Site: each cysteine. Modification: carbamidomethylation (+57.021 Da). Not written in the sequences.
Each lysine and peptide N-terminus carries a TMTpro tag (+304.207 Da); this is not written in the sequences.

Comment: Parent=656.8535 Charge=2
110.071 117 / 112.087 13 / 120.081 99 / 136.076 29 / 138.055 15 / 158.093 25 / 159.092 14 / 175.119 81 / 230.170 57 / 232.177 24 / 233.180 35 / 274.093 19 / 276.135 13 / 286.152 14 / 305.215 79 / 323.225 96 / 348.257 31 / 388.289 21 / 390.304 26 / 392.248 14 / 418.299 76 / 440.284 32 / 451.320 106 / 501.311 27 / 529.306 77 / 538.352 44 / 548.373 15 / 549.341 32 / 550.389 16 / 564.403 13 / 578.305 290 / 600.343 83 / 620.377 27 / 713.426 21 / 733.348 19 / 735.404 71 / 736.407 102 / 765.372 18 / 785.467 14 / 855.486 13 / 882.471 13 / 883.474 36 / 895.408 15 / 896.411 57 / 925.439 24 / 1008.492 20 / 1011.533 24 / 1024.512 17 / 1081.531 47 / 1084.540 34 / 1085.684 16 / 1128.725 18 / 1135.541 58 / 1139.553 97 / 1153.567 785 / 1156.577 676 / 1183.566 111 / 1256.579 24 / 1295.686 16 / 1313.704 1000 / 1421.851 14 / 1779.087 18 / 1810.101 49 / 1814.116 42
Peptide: LMADFQAGR
Estimated confidence: 90%
Precursor error: -0.4 ppm; Matched intensity: 17%; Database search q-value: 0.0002; Source protein: Plectin (Plec, P30427); Position in protein: 3744-3752
Marked peaks:
- y5, 578.305
- imm(F), 120.081
- y1, 175.119
- cleaved tag, 305.215
- b1, 418.299
- b4, 735.404
- b2, 549.341
- b3, 620.377
- a1, 390.304
- y1-NH3, 158.093
- y8, 895.408
- y3-NH3, 286.152
- imm(R-NH3), 112.087
- b5, 882.471

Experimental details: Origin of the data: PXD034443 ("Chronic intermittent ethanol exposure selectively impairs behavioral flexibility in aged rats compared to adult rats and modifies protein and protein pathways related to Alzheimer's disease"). organism=Rattus norvegicus. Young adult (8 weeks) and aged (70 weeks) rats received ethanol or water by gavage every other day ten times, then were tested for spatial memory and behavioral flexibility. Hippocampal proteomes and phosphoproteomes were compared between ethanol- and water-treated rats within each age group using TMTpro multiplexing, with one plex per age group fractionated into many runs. Sample details: material: hippocampus; time: aged (70 weeks old at start); tmt mix: ethanol gavage and water gavage rats; fraction: 7. The peptides come from proteins digested with trypsin. The spectra were recorded on Q Exactive HF.